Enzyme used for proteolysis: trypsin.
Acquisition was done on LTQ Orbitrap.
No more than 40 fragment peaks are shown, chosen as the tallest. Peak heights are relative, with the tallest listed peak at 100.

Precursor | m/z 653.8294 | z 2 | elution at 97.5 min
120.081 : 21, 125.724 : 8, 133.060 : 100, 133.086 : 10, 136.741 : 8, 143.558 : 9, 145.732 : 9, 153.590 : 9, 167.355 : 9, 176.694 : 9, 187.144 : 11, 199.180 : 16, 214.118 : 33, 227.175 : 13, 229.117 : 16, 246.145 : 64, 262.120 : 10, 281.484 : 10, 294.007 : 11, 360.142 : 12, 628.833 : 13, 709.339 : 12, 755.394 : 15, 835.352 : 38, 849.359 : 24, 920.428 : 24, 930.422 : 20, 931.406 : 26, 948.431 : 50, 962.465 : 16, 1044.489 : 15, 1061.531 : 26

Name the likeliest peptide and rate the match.
VNFTEEDLLIN, probability 0.99

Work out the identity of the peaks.
* 120.081 = immonium F
* 133.060 = y1
* 199.180 = int LL-CO
* 214.118 = b2
* 227.175 = int LL
* 229.117 = y2-NH3
* 246.145 = y2
* 262.120 = int NF
* 360.142 = int TEE
* 835.352 = b7
* 930.422 = b8-H2O
* 931.406 = b8-NH3
* 948.431 = b8
* 1044.489 = b9-NH3
* 1061.531 = b9

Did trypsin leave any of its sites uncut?
Zero.

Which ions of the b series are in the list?
b2, b7, b8 and b9.

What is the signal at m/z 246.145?
Ion: y2. m/z: 246.145. Corresponds to the last 2 residues (IN), charge 1+.

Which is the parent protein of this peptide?
Large ribosomal subunit protein uL1c (RPL1, Q9LY66), residues 286 to 296; the same sequence is also encoded elsewhere (other genes: 2).